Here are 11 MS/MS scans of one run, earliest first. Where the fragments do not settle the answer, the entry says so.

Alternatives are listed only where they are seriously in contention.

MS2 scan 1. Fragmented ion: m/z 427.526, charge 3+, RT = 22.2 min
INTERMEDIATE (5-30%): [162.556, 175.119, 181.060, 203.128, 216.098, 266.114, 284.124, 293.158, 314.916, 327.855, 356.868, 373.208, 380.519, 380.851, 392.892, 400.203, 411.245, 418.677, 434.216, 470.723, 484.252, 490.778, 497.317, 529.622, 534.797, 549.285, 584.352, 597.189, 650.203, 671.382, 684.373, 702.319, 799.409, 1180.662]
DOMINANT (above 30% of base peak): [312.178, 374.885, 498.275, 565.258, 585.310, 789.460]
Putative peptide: SQS[Phospho]VDVSSVHR
How sure: 98%
Close rivals: none
Mods: phosphorylation on S3 | Chemical formula: C48H82N17O22P | Cleavages seen: 8 of 10 | Protein: Calcium/calmodulin-dependent protein kinase 1Db isoform X1 (camk1db, A0A6P6JHF5)
Fragment annotation: 585.310 = y5+, 498.275 = y4+, 312.178 = y2+, 684.373 = y6+, 799.409 = y7+, 411.245 = y3+, 175.119 = y1+, 216.098 = b2+, 373.208 = int(VSSV), 400.203 = y7++, 484.252 = y9-H3PO4++, 597.189 = b5+, 293.158 = y5++

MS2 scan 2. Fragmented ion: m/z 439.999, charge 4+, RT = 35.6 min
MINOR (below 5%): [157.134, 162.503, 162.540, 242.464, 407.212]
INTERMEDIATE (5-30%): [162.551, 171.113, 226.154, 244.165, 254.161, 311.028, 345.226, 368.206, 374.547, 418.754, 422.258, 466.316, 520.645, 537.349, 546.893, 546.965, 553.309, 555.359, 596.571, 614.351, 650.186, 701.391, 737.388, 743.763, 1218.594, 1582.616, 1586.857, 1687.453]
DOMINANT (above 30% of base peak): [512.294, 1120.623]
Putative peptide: VAIIRT[Phospho]PPKSPATTPK
How sure: 85%
Close rivals: other (confidence 15%)
Mods: phosphorylation on T6 | Chemical formula: C76H134N21O24P | Cleavages seen: 7 of 15
Fragment annotation: 512.294 = y10++, 1586.857 = y14+, 614.351 = y6+, 244.165 = y2+, 737.388 = y13++, 701.391 = y7+, 171.113 = b2+, 553.309 = y15+++, 226.154 = y2-H2O+

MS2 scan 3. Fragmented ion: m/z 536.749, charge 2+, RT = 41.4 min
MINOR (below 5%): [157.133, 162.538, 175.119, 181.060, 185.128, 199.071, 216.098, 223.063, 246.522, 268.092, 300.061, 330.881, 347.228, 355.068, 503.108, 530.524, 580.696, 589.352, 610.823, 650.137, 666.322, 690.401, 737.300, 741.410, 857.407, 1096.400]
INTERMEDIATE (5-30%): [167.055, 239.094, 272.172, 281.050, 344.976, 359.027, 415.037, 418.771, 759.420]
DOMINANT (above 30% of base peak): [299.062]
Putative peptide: SQS[Phospho]TEISIK
How sure: 90%
Close rivals: none
Mods: phosphorylation on S3 | Chemical formula: C41H74N11O20P | Cleavages seen: 4 of 8
Fragment annotation: 759.420 = y7-H3PO4+, 857.407 = y7+, 690.401 = y6+, 347.228 = y3+, 589.352 = y5+, 216.098 = b2+, 199.071 = b2-NH3+

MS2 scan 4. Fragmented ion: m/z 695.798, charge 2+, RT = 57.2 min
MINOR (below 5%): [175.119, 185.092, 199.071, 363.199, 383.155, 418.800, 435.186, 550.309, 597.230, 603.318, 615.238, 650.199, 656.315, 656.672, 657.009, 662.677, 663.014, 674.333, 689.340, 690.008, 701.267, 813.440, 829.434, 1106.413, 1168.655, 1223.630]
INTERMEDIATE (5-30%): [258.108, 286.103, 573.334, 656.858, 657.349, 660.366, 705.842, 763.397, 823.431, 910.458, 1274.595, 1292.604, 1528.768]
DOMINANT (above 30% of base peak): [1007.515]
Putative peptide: S[Phospho]SEPSYSPISTR
How sure: 55%
Close rivals: SS[Phospho]EPSYSPISTR (confidence 40%)
Localization is not certain.
Protein: Chondroitin sulfate proteoglycan 5b isoform X1 (cspg5b, A0A6P6RIY3)
Fragment annotation under the best match: 1007.515 = y9+, 660.366 = y6+, 823.431 = y7+, 910.458 = y8+, 573.334 = y5+, 286.103 = b3-H3PO4+, 185.092 = int(PS), 363.199 = y3+, 435.186 = int(PSYS), 175.119 = y1+, 383.155 = b4-H3PO4+

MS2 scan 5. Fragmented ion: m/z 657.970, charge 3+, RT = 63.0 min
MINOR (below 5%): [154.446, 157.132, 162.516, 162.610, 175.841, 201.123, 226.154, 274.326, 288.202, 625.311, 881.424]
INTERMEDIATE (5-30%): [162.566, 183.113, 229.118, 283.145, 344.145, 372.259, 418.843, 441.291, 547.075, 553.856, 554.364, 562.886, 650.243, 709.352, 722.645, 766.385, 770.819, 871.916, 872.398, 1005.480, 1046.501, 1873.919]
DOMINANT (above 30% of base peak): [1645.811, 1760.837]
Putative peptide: LDDLKDQDDDFLS[Phospho]PKK
How sure: 90%
Close rivals: none
Mods: phosphorylation on S13 | Chemical formula: C82H131N20O34P | Cleavages seen: 3 of 15
Fragment annotation: 1760.837 = y15-H3PO4+, 1645.811 = y14-H3PO4+, 554.364 = y5-H3PO4+, 344.145 = b3+, 709.352 = y12-H3PO4++, 372.259 = y3+, 1046.501 = y9-H3PO4+, 872.398 = y14++, 229.118 = b2+, 201.123 = a2+, 226.154 = int(PK), 625.311 = precursor-H3PO4+++

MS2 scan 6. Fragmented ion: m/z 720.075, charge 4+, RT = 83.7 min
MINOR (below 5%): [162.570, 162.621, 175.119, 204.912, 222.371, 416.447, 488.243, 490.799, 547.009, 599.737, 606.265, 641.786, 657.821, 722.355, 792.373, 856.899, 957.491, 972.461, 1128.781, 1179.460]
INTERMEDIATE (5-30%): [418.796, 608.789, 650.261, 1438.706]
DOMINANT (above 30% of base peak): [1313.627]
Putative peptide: YSQHLC[Carbamidomethyl]QS[Phospho]PQALAPPFYSPHPTDR
How sure: 80%
Close rivals: YS[Phospho]QHLC[Carbamidomethyl]QSPQALAPPFYSPHPTDR (confidence 10%)
Localization is not certain.
Protein: non-specific serine/threonine protein kinase (LOC113072224, A0A6P6MYH7)
Fragment annotation under the best match: 1313.627 = y11+, 608.789 = y10++, 722.355 = y6+, 972.461 = y8+, 606.265 = b10-H3PO4++, 488.243 = y4+, 641.786 = b11-H3PO4++, 175.119 = y1+

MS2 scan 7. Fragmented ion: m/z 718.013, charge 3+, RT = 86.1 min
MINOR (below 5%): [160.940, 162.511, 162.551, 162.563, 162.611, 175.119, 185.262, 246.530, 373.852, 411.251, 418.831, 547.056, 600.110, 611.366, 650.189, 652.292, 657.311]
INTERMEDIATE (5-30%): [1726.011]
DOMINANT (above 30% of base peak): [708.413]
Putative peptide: YKDANIMS[Phospho]PGSSLPSLHVR
How sure: 35%
Close rivals: YKDANIMSPGS[Phospho]SLPSLHVR (confidence 15%); YKDANIMSPGSS[Phospho]LPSLHVR (confidence 10%); other (confidence 40%)
Localization is not certain.
Fragment annotation under the best match: 708.413 = y6+, 411.251 = y3+, 175.119 = y1+, 611.366 = y5+

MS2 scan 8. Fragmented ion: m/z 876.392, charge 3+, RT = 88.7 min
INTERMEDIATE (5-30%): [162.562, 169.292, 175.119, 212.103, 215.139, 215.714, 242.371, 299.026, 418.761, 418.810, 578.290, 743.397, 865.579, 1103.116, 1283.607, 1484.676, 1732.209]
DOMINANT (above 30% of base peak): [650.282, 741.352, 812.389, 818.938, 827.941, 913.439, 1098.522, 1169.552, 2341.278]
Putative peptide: TLPNPPS[Phospho]EEEAVNAGQTAYSTGSAR
How sure: 85%
Close rivals: other (confidence 15%)
Mods: phosphorylation on S7 | Chemical formula: C106H168N31O45P | Cleavages seen: 9 of 24
Fragment annotation: 741.352 = y7+, 812.389 = y8+, 1098.522 = y11+, 913.439 = y9+, 1169.552 = y12+, 1283.607 = y13+, 578.290 = y6+, 212.103 = int(PN), 215.139 = b2+, 175.119 = y1+

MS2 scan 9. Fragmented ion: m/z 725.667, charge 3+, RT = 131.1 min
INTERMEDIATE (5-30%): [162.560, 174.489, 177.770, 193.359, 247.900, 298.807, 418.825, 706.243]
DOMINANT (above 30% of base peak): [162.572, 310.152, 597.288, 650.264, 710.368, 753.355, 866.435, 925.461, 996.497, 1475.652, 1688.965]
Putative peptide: SAAS[Phospho]PDLELSQASQLSSEFK
How sure: 65%
Close rivals: S[Phospho]AASPDLELSQASQLSSEFK (confidence 15%); SAASPDLELS[Phospho]QASQLSSEFK (confidence 5%)
Localization is not certain.
Fragment annotation under the best match: 597.288 = y5+, 925.461 = y8+, 753.355 = b8-H3PO4+, 710.368 = y6+, 996.497 = y9+, 866.435 = b9-H3PO4+

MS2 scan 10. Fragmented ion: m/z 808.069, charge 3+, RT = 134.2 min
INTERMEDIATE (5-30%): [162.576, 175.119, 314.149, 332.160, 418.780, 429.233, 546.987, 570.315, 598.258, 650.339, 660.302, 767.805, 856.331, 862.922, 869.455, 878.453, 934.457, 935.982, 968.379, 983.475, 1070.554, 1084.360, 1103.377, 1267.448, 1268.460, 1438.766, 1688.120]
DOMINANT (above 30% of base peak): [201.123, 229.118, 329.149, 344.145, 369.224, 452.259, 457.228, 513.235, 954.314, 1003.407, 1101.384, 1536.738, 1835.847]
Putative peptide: DLDLIQSTPMESTLSLKT[Phospho]PPR
How sure: 95%
Close rivals: none
Mods: phosphorylation on T18 | Chemical formula: C101H173N26O38PS | Cleavages seen: 9 of 20 | Protein: Mitochondrial fission factor (LOC113058631, A0A6P6LG34)
Fragment annotation: 369.224 = y3+, 344.145 = b3+, 1536.738 = y13+, 1835.847 = y16-NH3+, 457.228 = b4+, 201.123 = a2+, 452.259 = y4-H3PO4+, 229.118 = b2+, 1438.766 = y13-H3PO4+, 862.922 = y15++, 878.453 = y7+, 429.233 = a4+, 570.315 = b5+, 983.475 = y17++, 175.119 = y1+

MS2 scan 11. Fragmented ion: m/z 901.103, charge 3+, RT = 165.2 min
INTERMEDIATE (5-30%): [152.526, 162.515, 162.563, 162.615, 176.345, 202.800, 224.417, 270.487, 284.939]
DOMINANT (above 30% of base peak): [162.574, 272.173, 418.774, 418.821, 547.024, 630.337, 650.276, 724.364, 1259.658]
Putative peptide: S[Phospho]VATAPMT[Phospho]PIVLTPPEVIPEPEPR
How sure: 20%
Close rivals: SVATAPMT[Phospho]PIVLT[Phospho]PPEVIPEPEPR (confidence 10%); S[Phospho]VATAPMTPIVLT[Phospho]PPEVIPEPEPR (confidence 10%); SVAT[Phospho]APMT[Phospho]PIVLTPPEVIPEPEPR (confidence 10%); other (confidence 50%)
Localization is not certain.
Fragment annotation under the best match: 724.364 = y6+, 630.337 = y11++, 1259.658 = y11+, 272.173 = y2+

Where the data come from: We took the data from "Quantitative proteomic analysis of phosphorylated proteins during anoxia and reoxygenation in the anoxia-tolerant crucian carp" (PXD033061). Species of origin: Carassius carassius. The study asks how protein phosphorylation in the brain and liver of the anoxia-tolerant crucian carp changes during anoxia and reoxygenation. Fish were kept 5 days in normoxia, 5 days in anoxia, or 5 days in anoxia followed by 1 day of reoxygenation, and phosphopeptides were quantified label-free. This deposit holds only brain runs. Experimental condition: material: brain; extract: phosphopeptides (TiO2 enrichment). The digestion used trypsin. The peptides were measured on Q Exactive.